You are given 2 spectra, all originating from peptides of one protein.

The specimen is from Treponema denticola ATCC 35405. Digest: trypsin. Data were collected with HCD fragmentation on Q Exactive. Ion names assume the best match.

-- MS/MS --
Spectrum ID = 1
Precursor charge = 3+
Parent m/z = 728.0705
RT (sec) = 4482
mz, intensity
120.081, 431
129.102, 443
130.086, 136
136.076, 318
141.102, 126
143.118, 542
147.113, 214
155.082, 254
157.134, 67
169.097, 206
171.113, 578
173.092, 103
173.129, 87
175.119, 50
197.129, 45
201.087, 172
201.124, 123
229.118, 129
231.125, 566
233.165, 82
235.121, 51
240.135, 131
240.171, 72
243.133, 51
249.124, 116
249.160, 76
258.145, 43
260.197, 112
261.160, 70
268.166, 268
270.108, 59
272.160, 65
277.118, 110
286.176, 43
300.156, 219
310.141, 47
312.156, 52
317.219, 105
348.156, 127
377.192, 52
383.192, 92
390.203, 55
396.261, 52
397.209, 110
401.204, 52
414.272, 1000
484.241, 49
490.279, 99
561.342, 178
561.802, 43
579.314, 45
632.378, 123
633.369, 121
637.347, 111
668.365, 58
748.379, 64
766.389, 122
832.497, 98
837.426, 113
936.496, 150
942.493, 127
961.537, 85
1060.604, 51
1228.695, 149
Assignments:
ion	m/z
y1 +K	147.113
y2 +L	260.197
y3 +G	317.219
y4 +P	414.272
y5 +F	561.342
y6 +A	632.378
y8 +SI	832.497
y9 +E	961.537
y10 +V	1060.604
y12 +PA	1228.695
b2 +VA	171.113
b3 +E	300.156
b10 2+	561.802
y1-H2O	129.102
y1-NH3	130.086
y4-H2O	396.261
b8-H2O	936.496
a2	143.118
a3	272.160
internal-PA-CO	141.102
internal-PG	155.082
internal-PA	169.097
internal-AE-CO	173.092
internal-SI-CO	173.129
internal-AE	201.087
internal-SI	201.124
internal-VE	229.118
internal-FL-CO	233.165
internal-HP	235.121
internal-EK-H2O	240.135
internal-LE	243.133
internal-EF-CO	249.124
internal-EK	258.145
internal-FL	261.160
internal-PAV	268.166
internal-EF	277.118
internal-AEF	348.156
internal-EFL	390.203
internal-PAVE	397.209
internal-ESIA	401.204
internal-PAVES	484.241
immonium F	120.081
Ranked matches:
- VAEFLEKHPAVESIAFPGLK | 0.99

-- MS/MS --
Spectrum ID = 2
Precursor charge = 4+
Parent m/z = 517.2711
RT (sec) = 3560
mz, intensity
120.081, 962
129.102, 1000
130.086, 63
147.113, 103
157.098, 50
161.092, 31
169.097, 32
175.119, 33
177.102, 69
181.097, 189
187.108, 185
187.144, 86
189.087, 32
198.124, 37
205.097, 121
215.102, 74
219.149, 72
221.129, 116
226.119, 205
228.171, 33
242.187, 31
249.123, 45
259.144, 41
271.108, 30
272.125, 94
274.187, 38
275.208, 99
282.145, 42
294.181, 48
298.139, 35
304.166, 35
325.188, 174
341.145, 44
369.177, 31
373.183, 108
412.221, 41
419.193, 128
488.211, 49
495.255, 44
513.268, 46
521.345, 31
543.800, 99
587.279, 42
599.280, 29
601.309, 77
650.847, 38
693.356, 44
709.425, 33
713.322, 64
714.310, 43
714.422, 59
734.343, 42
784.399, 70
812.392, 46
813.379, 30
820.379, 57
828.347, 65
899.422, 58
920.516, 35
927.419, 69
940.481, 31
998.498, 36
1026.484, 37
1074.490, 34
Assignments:
ion	m/z
y1 +K	147.113
y2 +K	275.208
y6	714.422
y9 2+ +TRD	543.800
y10 2+ +D	601.309
y11 2+ +V	650.847
b2 +FG	205.097
b3 +V	304.166
b4 +D	419.193
y1-H2O	129.102
y1-NH3	130.086
a2	177.102
internal-GVD	272.125
internal-PEN	341.145
internal-DTR	373.183
internal-DTRD	488.211
immonium F	120.081
Ranked matches:
- FGVDVTFVDTRDPENVKK | 0.99

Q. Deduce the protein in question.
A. L-methionine gamma-lyase (megL, Q73KL7).

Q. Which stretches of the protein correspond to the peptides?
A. FGVDVTFVDTRDPENVKK (128-145), VAEFLEKHPAVESIAFPGLK (278-297).

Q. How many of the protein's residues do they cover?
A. They account for 38 of the protein's 401 residues (9%).